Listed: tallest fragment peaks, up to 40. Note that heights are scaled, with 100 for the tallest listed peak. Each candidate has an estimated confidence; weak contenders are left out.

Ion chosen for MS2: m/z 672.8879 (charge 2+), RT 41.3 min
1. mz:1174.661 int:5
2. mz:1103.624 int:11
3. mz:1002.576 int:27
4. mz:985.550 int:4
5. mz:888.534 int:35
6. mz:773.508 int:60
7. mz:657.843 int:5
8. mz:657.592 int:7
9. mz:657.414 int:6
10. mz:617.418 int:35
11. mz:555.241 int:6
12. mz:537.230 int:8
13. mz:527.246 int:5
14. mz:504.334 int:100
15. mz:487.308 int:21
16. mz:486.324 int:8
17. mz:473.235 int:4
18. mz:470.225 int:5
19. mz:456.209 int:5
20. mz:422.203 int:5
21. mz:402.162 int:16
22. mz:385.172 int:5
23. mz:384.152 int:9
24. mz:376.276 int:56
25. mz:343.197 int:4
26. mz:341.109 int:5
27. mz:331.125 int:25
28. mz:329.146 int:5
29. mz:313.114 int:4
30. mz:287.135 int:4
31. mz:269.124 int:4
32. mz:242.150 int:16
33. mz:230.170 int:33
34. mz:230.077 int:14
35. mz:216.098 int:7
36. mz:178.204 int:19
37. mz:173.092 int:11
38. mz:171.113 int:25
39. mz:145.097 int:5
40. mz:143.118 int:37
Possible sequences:
* GIATNDVGIQK[TMT6plex] (prob. 0.98)
Calculated mass: 1343.7612 Da; Precursor error: +0.1 ppm; Intensity explained: 88%; Measured neutral mass: 1343.761 Da; Stretches of unproven order: G1-I2, V7-G8
Ions assigned:
376.276 → y1
504.334 → y2
617.418 → y3
773.508 → y5
888.534 → y6
1002.576 → y7
1103.624 → y8
1174.661 → y9
171.113 → b2
242.150 → b3
343.197 → b4
486.324 → y2-H2O
487.308 → y2-NH3
657.414 → y4-NH3
985.550 → y7-NH3
555.241 → b6-NH3
143.118 → a2
145.097 → internal-AT-CO
173.092 → internal-AT
216.098 → internal-TN
230.077 → internal-ND
269.124 → internal-ATN-H2O
287.135 → internal-ATN
313.114 → internal-TND-H2O
329.146 → internal-NDV
331.125 → internal-TND
402.162 → internal-ATND
230.170 → cleaved tag

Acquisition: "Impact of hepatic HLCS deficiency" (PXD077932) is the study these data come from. This sample is of Mus musculus origin. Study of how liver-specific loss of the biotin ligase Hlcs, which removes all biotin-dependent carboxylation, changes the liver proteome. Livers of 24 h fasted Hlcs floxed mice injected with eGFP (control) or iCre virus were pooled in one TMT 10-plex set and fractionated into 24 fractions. Peptides were produced with trypsin as the protease. Fragmentation: HCD; instrument: Orbitrap Fusion Lumos.